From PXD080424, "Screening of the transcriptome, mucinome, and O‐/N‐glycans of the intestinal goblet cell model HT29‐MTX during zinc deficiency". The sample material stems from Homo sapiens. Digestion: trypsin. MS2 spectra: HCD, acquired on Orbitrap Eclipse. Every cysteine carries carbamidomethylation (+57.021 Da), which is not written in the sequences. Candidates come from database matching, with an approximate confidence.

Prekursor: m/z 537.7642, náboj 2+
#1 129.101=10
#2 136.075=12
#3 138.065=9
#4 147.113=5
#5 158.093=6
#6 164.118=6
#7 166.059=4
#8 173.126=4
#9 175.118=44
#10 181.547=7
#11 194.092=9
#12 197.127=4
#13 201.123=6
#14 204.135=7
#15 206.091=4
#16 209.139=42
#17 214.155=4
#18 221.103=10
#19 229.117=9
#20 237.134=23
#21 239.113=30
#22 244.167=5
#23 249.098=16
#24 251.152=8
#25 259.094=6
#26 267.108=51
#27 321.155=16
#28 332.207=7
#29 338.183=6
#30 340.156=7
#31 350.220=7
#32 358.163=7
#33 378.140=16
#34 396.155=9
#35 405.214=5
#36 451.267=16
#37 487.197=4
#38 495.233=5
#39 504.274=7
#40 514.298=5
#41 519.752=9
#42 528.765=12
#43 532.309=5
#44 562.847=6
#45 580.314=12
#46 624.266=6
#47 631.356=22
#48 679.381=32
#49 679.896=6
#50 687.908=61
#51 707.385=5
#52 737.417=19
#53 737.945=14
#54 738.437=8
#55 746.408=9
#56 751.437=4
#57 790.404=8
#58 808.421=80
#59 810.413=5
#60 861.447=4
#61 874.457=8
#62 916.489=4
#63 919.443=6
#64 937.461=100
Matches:
1. HEEVEIYR, 0.99
Modified residues: none; Formula: C47H71N13O16; Calculated monoisotopic mass: 1073.5142 Da; Precursor error: -0.3 ppm; Intensity explained: 56%; Bond coverage: 7 of 7; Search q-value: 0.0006; Protein's organism: Bos taurus; Observed mass: 1073.514 Da; Order not shown by the fragments: none
Fragment annotation:
136.075: immonium Y
158.093: y1-NH3+
175.118: y1+
201.123: EV-CO internal
229.117: EV internal
239.113: a2+
249.098: b2-H2O+
259.094: EE internal
267.108: b2+
321.155: y2-NH3+
338.183: y2+
358.163: EEV internal
378.140: b3-H2O+
396.155: b3+
451.267: y3+
528.765: precursor-H2O++
580.314: y4+
624.266: b5+
679.381: y5+
790.404: y6-H2O+
808.421: y6+
919.443: y7-H2O+
937.461: y7+